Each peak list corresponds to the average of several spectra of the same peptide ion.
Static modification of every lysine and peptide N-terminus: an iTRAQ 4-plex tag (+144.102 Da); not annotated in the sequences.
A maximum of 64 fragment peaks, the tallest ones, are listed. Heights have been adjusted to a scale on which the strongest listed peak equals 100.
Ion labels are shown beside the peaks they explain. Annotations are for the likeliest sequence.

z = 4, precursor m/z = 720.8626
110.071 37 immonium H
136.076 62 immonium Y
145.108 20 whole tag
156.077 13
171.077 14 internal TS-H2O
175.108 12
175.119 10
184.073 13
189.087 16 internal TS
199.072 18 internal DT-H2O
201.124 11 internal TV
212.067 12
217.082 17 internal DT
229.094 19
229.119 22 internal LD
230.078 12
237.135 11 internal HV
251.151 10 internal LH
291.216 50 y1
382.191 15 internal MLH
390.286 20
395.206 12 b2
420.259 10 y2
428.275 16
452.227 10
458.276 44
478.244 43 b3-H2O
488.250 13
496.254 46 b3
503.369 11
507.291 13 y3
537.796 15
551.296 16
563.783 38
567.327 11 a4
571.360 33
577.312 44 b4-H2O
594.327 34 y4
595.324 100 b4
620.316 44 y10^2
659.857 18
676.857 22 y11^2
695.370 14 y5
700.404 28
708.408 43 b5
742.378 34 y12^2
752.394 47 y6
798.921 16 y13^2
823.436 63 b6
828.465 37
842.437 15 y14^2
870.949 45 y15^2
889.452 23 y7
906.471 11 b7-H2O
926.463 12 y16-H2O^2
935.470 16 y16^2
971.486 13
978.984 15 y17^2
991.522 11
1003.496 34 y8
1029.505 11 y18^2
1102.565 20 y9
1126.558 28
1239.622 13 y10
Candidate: SYTVLDTSEGSIMLHVNHGTSSEK 0.99
PTMs: only the fixed ones | Monoisotopic mass: 2879.4215 Da | Bond coverage: 22 of 23

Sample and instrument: Biological source: Plasmodium falciparum. Fragmentation method: HCD.